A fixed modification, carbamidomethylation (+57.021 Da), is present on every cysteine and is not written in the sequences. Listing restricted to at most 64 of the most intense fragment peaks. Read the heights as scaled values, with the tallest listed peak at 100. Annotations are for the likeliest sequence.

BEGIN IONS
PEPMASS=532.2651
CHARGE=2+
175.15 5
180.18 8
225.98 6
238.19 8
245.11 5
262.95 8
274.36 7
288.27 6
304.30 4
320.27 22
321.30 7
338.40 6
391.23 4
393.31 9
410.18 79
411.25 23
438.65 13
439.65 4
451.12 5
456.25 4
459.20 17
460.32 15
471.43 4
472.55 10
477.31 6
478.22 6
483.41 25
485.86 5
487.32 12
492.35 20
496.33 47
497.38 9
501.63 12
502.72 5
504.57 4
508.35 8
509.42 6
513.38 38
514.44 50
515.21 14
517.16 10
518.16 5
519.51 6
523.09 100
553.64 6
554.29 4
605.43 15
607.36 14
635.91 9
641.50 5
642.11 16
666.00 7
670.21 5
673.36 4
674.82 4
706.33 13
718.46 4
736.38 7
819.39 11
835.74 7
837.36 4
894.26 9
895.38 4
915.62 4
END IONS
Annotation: 175.15 [y1] | 304.30 [y2] | 391.23 [y3] | 492.35 [y4] | 605.43 [y5] | 706.33 [y6] | 819.39 [y7] | 410.18 [y7²⁺] | 245.11 [b2] | 459.20 [b4] | 673.36 [b6] | 554.29 [b5-H2O] | 523.09 [parent-H2O²⁺]
Possible identities:
- DELTITSER | confident, 99%
Mods: none
Elemental formula: C43H74N12O19
Precursor error: -3.4 ppm
Explained intensity: 35%
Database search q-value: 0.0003
Protein: Os08g0513300 protein (Os08g0513300, A3BUT1)
Protein's organism: Oryza sativa
Neutral mass: 1062.516 Da

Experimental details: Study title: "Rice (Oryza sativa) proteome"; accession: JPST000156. The sample under study is from Oryza sativa. Conditions of this sample: material: undifferentiated cultured cells; extract: tryptic digest; fraction: IEF fraction 1. Protease: trypsin. Spectra were acquired on LTQ Orbitrap. MS2 resolution: low (0.5 m/z tolerance).